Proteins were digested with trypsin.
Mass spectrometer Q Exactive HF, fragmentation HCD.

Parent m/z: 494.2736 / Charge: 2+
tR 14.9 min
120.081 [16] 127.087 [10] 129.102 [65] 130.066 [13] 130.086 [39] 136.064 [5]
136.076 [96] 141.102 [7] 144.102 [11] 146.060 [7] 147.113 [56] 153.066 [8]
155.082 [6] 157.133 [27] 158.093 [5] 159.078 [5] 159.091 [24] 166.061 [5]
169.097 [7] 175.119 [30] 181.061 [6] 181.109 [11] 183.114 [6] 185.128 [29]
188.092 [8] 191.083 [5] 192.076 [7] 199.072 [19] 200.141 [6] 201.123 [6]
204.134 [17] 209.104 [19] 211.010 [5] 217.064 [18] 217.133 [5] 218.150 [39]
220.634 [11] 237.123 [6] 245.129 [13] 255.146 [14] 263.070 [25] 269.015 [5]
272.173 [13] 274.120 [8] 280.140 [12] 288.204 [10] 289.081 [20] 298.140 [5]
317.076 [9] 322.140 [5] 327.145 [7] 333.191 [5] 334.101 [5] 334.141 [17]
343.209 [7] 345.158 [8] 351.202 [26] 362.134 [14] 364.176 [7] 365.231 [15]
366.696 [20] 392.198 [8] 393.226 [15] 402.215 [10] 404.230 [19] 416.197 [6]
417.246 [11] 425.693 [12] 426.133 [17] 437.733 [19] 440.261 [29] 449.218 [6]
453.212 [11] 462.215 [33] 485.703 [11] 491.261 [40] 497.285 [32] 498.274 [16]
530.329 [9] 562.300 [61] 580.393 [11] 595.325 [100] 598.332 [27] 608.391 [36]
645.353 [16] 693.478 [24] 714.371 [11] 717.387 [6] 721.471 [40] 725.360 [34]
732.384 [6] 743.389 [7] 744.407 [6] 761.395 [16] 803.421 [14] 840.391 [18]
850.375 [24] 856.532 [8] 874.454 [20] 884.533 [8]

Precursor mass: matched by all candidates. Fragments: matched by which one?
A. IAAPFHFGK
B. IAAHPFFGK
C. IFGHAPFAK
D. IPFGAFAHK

The answer is IAAHPFFGK, option B.

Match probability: 99%
Labelled peaks:
- immonium F, 120.081
- y1-H2O, 129.102
- y1-NH3, 130.086
- y1, 147.113
- a2, 157.133
- b2, 185.128
- y2, 204.134
- int(AAH), 280.140
- y3-H2O, 333.191
- y3, 351.202
- a4, 365.231
- y6++, 366.696
- int(PFF), 392.198
- b4, 393.226
- y7++, 402.215
- y8++, 437.733
- int(PFFG), 449.218
- y4, 498.274
- y5, 595.325
- y6, 732.384
- y7, 803.421
- y8, 874.454
Probable second peptide in the scan: LVRPAAIYTGPAPR, 3+, precursor 494.63. Ions: y1 175.119, y2 272.173, y3 343.209, y4 440.261, y5 497.285, y6 598.332, b6 608.391, b7 721.471, y7 761.395, b8 884.533